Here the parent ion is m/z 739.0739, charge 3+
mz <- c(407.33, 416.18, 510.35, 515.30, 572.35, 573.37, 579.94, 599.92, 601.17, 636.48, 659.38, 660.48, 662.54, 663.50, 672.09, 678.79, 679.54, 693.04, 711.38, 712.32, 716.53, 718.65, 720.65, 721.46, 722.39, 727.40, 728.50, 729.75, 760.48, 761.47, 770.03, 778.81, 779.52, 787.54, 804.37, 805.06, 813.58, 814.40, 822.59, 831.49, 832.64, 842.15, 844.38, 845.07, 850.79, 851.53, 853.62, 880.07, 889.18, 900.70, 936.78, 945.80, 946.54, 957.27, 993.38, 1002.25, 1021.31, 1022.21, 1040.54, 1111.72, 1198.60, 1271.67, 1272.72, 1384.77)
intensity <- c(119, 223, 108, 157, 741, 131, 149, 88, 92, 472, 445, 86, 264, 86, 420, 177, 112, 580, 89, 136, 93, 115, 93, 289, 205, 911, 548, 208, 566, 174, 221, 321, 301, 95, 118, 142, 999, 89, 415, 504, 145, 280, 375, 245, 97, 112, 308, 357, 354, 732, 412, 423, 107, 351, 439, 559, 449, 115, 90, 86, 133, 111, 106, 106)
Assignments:
y5: 572.35
b18²⁺: 900.70
b13²⁺: 693.04
y7: 760.48
y19²⁺: 1002.25
y8: 831.49
b12²⁺: 636.48
b20²⁺: 1021.31
y6: 659.38
y18²⁺: 945.80
b16²⁺: 822.59
y17²⁺: 889.18
b19²⁺: 957.27
b15²⁺: 778.81
y16²⁺: 853.62
b17-H2O²⁺: 842.15
y3: 416.18
b15-H2O²⁺: 770.03
y7 M+1: 761.47
y4: 515.30
y8 M+1: 832.64
y15²⁺: 805.06
y5 M+1: 573.37
b12: 1271.67
b5: 510.35
b12 M+1: 1272.72
b13: 1384.77
a7: 716.53
b11²⁺: 601.17
y6 M+1: 660.48
Peptide candidates:
1. VLILAPHPDDEAIATSGVIQR (0.99)
PTMs: none
Molecular formula: C98H163N27O31
Precursor mass error: -0.4 ppm
Matched intensity: 53%
Bond coverage: 15 of 20
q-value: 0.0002
Stretches of unproven order: V1-L2, H7-E11

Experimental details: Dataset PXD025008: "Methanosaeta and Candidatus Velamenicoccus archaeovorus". Recorded for this sample: run type: fraction series; organism: Methanosaeta and Candidatus Velamenicoccus archaeovorus (enrichment culture); material: cells; medium: methanogenic medium with limonene as carbon source; extract: 10 000 S pellet (10kS cells); fraction: gel slice 01. The sample was digested using trypsin. Run on LTQ Orbitrap Velos, fragmented with CID. Expect fragment mass errors of up to 0.5 m/z.